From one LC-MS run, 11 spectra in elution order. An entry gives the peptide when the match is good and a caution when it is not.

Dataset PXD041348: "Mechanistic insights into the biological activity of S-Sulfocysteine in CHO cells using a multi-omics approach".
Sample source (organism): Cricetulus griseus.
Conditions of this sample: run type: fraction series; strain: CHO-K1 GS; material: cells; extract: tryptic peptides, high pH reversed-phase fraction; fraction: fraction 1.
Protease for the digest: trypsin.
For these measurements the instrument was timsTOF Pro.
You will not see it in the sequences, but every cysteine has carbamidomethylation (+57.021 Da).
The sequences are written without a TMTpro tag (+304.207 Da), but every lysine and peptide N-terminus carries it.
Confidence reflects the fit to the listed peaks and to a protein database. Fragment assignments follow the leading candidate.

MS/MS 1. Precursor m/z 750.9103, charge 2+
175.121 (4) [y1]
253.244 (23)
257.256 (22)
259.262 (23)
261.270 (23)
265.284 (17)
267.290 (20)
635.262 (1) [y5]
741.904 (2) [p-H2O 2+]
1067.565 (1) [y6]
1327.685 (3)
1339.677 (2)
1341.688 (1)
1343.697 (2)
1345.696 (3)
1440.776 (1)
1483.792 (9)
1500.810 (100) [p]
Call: EKSEEDR (prob. 90%)
Chemical formula: C50[13C]14H107N13[15N]4O23
Precursor mass error: -1.1 ppm
Explained intensity: 42%
Protein: ATPase inhibitor, mitochondrial (Atp5if1, G3H1Z3)

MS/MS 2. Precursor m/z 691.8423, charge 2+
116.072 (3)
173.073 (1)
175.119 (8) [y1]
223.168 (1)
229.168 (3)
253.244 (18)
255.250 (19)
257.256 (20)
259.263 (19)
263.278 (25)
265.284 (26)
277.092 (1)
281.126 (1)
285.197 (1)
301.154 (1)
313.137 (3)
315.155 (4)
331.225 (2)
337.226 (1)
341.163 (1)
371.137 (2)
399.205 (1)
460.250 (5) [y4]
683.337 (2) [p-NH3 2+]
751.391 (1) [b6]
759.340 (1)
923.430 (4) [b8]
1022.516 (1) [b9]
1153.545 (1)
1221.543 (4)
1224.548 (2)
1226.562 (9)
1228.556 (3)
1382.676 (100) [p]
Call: GSSSGAGDVADR (prob. 90%)
Chemical formula: C48[13C]7H92N16[15N]2O23
Precursor mass error: -4.2 ppm
Explained intensity: 41%

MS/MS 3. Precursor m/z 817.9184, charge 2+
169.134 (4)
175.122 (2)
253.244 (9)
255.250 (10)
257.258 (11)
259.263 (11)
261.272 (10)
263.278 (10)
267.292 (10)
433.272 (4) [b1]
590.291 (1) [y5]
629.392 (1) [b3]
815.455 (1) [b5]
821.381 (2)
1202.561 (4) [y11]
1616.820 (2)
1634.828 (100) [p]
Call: QPVADTEASEQR (prob. 90%)
Chemical formula: C61[13C]7H112N18[15N]2O26
Precursor mass error: -0.6 ppm
Explained intensity: 58%

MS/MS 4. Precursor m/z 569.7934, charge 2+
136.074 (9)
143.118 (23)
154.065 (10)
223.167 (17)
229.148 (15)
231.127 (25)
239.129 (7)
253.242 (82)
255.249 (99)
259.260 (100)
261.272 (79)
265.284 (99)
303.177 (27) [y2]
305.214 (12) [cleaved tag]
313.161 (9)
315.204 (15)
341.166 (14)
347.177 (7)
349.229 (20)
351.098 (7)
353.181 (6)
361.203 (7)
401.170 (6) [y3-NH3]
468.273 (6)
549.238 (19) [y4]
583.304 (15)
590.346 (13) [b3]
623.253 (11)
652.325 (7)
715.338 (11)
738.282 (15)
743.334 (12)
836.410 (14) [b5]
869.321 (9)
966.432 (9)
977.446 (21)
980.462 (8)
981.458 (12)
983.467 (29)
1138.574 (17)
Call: GIDMDQR (prob. 90%)
Chemical formula: C40[13C]7H80N12[15N]2O16S
Precursor mass error: -4.4 ppm
Explained intensity: 10%
Probable co-eluting peptide: YDCPMDNSSCR (3+), giving 583.30 is b2 | 623.25 is y5 | 738.28 is y6 | 743.33 is b3 | 869.32 is y7

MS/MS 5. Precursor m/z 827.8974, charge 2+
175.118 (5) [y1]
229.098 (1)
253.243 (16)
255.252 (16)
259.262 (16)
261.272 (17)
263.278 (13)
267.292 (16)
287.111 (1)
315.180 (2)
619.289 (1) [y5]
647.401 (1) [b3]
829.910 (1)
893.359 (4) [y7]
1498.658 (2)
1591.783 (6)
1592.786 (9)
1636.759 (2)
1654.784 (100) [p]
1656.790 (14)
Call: TQLDNCPESMR (prob. 90%)
Chemical formula: C60[13C]7H112N18[15N]2O24S2
Precursor mass error: +1.6 ppm
Explained intensity: 46%

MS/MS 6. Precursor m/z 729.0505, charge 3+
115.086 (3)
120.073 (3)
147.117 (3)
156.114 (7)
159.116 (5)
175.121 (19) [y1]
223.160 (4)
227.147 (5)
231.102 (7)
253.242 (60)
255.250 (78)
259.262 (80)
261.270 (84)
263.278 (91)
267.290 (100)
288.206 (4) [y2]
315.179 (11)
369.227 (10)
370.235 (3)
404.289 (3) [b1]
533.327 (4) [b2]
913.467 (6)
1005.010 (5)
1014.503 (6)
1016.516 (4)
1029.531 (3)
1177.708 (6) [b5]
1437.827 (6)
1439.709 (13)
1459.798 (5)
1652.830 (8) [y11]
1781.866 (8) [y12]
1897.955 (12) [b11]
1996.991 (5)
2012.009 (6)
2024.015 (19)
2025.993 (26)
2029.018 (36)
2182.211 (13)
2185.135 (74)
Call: VEPDKCESQTDIR (prob. 90%)
Chemical formula: C79[13C]14H155N21[15N]4O32S
Precursor mass error: -2.1 ppm
Explained intensity: 8%

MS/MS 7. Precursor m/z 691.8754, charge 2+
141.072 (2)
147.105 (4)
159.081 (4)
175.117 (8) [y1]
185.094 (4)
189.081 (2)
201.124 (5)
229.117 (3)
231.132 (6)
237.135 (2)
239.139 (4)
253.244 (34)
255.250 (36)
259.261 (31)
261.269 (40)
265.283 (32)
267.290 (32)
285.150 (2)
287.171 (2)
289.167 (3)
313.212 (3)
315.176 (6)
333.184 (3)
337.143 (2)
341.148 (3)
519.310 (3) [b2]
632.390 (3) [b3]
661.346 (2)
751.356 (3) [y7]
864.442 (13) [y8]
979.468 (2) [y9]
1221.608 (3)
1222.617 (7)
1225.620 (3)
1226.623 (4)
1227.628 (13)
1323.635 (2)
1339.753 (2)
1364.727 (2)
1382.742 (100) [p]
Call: VDLASETTSR (prob. 90%)
Chemical formula: C51[13C]7H100N14[15N]2O22
Precursor mass error: -0.8 ppm
Explained intensity: 31%
Protein: RNA-binding protein 34 (Rbm34, A0A9J7GYA2)

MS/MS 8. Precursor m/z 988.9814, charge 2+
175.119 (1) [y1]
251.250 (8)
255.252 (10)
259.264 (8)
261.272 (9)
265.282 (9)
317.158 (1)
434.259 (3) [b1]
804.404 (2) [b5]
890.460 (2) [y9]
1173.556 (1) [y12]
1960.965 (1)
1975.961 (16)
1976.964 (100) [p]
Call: EPASDPADGAPQASGFR (prob. 90%)
Chemical formula: C78[13C]7H130N22[15N]2O30
Precursor mass error: -3.9 ppm
Explained intensity: 64%
Protein: Nucleoprotein TPR (Tpr, A0A8C2MUJ2)

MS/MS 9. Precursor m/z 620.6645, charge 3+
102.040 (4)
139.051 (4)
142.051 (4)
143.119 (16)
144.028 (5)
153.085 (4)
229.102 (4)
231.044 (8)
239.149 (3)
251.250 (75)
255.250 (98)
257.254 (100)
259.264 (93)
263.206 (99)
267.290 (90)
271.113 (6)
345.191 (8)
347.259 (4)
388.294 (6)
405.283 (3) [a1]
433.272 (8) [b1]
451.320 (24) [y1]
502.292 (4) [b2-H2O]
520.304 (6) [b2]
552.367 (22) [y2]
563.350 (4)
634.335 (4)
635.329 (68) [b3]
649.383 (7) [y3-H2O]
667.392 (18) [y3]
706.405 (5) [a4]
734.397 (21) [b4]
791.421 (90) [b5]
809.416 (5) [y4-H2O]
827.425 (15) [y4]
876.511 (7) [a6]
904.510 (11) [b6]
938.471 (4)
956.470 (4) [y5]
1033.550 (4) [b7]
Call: QSDVGLECDTK (prob. 90%)
Chemical formula: C65[13C]14H132N16[15N]4O28S
Precursor mass error: +6.7 ppm
Explained intensity: 33%
Protein: Deoxynucleotidyltransferase terminal-interacting protein 2 (Dnttip2, G3IG95)

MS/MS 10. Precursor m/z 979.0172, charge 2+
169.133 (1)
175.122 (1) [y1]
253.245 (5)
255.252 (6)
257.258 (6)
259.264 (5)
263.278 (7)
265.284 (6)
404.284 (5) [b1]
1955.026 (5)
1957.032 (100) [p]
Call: VPVQGGGGPTAAEEEVR (prob. 60%)

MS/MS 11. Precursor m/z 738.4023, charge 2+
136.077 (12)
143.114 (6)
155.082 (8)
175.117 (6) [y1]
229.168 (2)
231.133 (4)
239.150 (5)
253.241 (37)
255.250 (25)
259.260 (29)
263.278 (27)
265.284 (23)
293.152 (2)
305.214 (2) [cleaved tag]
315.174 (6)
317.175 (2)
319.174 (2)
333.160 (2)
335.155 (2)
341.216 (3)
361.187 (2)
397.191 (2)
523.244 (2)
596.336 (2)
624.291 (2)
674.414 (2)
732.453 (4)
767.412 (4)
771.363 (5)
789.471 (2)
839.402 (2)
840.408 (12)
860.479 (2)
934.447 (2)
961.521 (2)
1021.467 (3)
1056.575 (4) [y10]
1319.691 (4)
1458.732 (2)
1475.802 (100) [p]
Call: DGLVTPGLEDR (prob. 60%)